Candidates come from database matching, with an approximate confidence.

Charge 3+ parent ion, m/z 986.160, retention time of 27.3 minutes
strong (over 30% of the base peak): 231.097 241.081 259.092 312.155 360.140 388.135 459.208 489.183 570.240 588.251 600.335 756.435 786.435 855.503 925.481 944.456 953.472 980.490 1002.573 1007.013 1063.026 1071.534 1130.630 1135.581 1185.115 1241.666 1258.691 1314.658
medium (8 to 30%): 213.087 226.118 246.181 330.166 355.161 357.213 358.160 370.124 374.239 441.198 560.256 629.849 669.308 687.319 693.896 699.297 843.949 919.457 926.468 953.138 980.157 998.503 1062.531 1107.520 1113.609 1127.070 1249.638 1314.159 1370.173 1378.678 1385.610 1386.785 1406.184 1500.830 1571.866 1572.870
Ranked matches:
1. VTEEEVKEYYDANKQQFVRPEQVK | 99%
Molecular formula: C131H202N34O44 | Bond coverage: 21 of 23 | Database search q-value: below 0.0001 | Protein match: Periplasmic chaperone PpiD (VSAL_I0823, B6EHK8) | Precursor neutral mass: 2955.458 Da
Annotation: 1135.581 y18 2+ | 1130.630 y9 | 1258.691 y10 | 588.251 b5 | 1071.534 y17 2+ | 756.435 y6 | 600.335 y5 | 312.155 b3-H2O | 786.435 y13 2+ | 1002.573 y8 | 259.092 internal-EE | 953.472 y23 3+ M+1 | 1007.013 y16 2+ | 1063.026 y17-NH3 2+ | 489.183 internal-TEEE | 1185.115 y19 2+ | 980.490 p-NH3 3+ | 231.097 internal-TE | 388.135 internal-EEE | 944.456 b8 | 570.240 b5-H2O | 360.140 internal-TEE | 241.081 internal-EE-H2O | 459.208 b4 | 855.503 y7 | 925.481 y15 2+ | 1314.658 y21 2+ M+1 | 1241.666 y10-NH3 | 687.319 b6 | 358.160 internal-EEV | 1385.610 b11 | 370.124 internal-EEE-H2O | 1062.531 y17-H2O 2+ | 1249.638 y20 2+ | 1572.870 y13 M+1 | 1113.609 y9-NH3 | 355.161 internal-PEQ | 1571.866 y13 | 1107.520 b9 | 441.198 b4-H2O | 1127.070 y18-NH3 2+ | 953.138 y23 3+ | 693.896 y11 2+ | 843.949 y14 2+ | 357.213 y3-NH3 | 919.457 y22 3+ | 246.181 y2 | 560.256 a5 | 669.308 b6-H2O | 213.087 internal-TE-H2O | 629.849 y10 2+ | 1370.173 y22-NH3 2+ | 1314.159 y21 2+ | 1378.678 y22 2+ | 374.239 y3 | 1386.785 y11 | 998.503 y16-NH3 2+ | 330.166 b3 | 1500.830 y12 | 980.157 p-H2O 3+

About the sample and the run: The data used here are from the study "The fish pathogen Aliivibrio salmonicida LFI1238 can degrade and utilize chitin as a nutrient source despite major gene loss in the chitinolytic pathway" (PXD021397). Sample from Aliivibrio salmonicida LFI1238. The sample: strain: LFI1238; medium: minimal medium with 1% beta-chitin as sole carbon source; time: mid-exponential phase. Digestion protease: trypsin. Setup: Q Exactive, HCD.